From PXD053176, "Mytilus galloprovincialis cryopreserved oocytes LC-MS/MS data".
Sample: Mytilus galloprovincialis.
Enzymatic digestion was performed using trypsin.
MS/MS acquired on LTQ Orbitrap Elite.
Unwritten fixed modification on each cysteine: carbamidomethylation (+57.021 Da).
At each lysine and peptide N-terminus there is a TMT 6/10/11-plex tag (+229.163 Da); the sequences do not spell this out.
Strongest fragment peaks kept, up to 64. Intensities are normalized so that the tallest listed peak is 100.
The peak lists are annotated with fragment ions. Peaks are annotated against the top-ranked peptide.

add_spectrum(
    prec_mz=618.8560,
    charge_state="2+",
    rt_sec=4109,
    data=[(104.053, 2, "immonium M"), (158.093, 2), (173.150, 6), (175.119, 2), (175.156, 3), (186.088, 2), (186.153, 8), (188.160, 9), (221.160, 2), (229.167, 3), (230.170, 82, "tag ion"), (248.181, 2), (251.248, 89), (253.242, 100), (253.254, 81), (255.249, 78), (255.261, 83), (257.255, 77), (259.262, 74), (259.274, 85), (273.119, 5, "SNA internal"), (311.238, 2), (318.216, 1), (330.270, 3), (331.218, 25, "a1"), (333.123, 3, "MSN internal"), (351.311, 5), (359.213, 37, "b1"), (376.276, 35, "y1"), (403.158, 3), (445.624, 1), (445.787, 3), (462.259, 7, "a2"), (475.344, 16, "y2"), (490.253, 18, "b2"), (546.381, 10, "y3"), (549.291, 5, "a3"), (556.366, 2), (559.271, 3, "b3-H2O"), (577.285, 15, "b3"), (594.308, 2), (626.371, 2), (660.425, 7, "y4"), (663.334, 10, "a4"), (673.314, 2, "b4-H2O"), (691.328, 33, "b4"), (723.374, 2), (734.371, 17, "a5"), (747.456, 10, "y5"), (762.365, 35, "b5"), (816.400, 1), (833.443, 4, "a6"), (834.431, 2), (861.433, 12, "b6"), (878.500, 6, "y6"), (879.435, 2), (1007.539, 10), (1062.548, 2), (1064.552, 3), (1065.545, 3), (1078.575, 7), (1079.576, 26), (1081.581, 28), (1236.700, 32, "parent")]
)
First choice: EMSNAVK
Match confidence: 99%
Lower-ranked matches: n/a
Elemental formula: C47[13C]8H95N11[15N]2O16S
Theoretical neutral mass: 1235.6950 Da
Mass error: +2.0 ppm
Explained intensity: 35%
Bonds covered: 6 of 6
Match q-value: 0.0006
Species: Mytilus galloprovincialis
Precursor neutral mass: 1235.697 Da